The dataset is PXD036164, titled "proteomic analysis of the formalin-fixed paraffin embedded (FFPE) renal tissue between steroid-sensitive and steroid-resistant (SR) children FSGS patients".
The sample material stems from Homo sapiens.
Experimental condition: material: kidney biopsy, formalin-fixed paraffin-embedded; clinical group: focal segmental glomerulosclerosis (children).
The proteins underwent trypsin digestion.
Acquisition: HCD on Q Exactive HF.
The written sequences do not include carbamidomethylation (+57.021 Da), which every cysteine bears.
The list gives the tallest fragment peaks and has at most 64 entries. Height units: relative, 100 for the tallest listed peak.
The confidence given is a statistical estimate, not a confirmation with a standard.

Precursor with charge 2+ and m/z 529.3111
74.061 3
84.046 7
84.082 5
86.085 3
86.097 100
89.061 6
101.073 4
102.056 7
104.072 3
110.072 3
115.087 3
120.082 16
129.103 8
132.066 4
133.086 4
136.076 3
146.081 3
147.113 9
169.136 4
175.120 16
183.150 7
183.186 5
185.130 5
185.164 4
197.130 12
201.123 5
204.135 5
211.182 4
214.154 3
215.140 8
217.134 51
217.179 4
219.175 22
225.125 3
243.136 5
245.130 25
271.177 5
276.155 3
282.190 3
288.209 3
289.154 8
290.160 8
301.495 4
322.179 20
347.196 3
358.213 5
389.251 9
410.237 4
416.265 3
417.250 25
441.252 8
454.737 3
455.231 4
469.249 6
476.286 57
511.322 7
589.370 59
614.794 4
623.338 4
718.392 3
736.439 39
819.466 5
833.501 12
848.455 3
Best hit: [Gln->pyro-Glu]-QLPFLSTLR 99%
Theoretical neutral mass: 1056.5968 Da | Matched intensity: 71% | Species: Homo sapiens | Stretches of unproven order: Q1-L2
Peak assignments: {"immonium L/I": 86.097, "y5": 589.370, "y4": 476.286, "internal PF-CO": 217.134, "y6": 736.439, "internal PF": 245.130, "y7++": 417.250, "b3": 322.179, "y1": 175.120, "immonium F": 120.082, "a2": 197.130, "y7": 833.501, "y3": 389.251, "a4": 441.252, "internal TL": 215.140, "a1": 84.046, "b4": 469.249, "y2-NH3": 271.177, "internal LS": 201.123, "internal LPF": 358.213, "immonium Q": 101.073, "b2": 225.125, "immonium T": 74.061, "y2": 288.209}